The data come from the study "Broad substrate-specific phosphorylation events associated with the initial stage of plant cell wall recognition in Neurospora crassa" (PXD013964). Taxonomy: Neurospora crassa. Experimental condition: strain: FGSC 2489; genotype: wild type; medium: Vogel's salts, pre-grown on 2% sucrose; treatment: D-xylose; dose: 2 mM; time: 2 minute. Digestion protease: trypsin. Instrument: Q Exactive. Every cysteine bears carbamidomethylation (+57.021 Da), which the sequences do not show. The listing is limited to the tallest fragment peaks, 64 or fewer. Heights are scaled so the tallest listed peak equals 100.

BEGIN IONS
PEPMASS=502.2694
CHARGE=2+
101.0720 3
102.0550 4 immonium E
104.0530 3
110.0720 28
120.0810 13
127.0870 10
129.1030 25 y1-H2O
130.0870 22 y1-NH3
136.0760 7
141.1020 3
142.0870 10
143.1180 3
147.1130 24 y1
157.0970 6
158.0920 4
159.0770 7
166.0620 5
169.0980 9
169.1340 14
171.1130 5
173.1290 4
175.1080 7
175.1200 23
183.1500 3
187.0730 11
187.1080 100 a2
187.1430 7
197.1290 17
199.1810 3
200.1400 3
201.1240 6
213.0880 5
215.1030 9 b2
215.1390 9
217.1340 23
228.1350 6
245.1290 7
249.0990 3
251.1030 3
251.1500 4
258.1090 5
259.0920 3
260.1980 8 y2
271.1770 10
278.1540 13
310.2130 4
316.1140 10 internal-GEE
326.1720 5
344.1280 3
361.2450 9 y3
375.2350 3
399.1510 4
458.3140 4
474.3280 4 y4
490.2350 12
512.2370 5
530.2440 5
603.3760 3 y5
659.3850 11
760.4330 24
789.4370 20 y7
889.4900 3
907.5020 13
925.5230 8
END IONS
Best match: DVGEELTIK
Reliability: secure
Competing matches: nothing close
Modified residues: none; Chemical formula: C43H74N10O17; Mass error: +0.9 ppm; Intensity explained: 36%; Cleavages seen: 6 of 8; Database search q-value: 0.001; From protein: Karyopherin Kap123 (NCU05650, Q7S610); Location: 293-301; Organism: Neurospora crassa; Neutral mass: 1002.524 Da